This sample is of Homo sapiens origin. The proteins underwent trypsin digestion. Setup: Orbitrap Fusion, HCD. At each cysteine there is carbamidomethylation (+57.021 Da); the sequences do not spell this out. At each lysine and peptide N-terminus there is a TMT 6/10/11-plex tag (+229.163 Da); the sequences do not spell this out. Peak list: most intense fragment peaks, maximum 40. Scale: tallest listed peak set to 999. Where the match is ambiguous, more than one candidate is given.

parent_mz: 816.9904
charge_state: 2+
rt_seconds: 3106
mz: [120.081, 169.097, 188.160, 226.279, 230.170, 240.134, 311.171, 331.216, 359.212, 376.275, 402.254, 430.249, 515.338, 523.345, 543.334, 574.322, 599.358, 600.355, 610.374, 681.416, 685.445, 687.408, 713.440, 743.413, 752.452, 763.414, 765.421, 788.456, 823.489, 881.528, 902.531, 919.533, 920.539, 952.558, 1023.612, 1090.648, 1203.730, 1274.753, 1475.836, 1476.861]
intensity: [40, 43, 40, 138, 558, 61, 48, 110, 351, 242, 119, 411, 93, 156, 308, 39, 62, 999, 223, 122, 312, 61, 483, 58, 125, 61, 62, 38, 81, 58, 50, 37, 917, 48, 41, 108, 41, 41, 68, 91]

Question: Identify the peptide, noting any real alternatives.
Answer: {"EALGIPAAASFK": "99%"}

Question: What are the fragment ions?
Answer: {"376.275": "y1", "523.345": "y2", "610.374": "y3", "681.416": "y4", "752.452": "y5", "823.489": "y6", "920.539": "y7", "1090.648": "y9", "1203.730": "y10", "1274.753": "y11", "359.212": "b1", "430.249": "b2", "543.334": "b3", "600.355": "b4", "713.440": "b5", "881.528": "b7", "952.558": "b8", "1023.612": "b9", "902.531": "y7-H2O", "331.216": "a1", "402.254": "a2", "515.338": "a3", "685.445": "a5", "169.097": "internal PA", "240.134": "internal PAA", "311.171": "internal PAAA", "120.081": "imm. F", "230.170": "tag ion"}

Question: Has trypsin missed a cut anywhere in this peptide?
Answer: There are none.

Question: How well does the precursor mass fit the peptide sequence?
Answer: We calculate m/z 816.9899, so the error is +0.6 ppm.

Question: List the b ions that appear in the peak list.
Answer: b1, b2, b3, b4, b5, b7, b8 and b9.

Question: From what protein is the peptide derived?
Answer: Bifunctional purine biosynthesis protein ATIC (ATIC, P31939), residues 255 to 266.